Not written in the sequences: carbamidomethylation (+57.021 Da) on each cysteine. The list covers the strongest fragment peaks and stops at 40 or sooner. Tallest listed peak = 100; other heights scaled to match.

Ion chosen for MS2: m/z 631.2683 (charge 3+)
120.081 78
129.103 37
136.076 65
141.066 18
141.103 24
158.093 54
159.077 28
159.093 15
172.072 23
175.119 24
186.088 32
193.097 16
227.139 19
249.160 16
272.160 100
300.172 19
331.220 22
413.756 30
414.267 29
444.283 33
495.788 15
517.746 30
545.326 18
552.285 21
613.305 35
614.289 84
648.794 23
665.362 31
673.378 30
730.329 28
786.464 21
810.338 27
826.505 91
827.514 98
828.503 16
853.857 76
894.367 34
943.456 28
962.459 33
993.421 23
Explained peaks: 120.081 = F immonium; 853.857 = y12^2; 136.076 = Y immonium; 158.093 = a2; 186.088 = b2; 517.746 = y7^2; 730.329 = y10^2; 810.338 = y11^2; 175.119 = y1; 648.794 = y9^2; 331.220 = y2; 159.093 = W immonium
Top candidate: NASCYFDIEWCDRR (very strong, 99%)
PTMs: only the fixed ones
Chemical formula: C80H114N24O26S2
Calculated monoisotopic mass: 1890.7778 Da
Mass error: +2.8 ppm
Bond coverage: 7 of 13
From protein: Fascin (Fscn1, Q61553)
Protein positions: 331-344
Species: Mus musculus
Precursor neutral mass: 1890.783 Da
Order not fixed by the main ion series: N1-A2, F6-D7, I8-D12

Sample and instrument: Source species: Mus musculus. Recorded for this sample: genotype: wild type; health: healthy. Peptides were produced with trypsin as the protease. Run on Q Exactive HF-X, fragmented with HCD.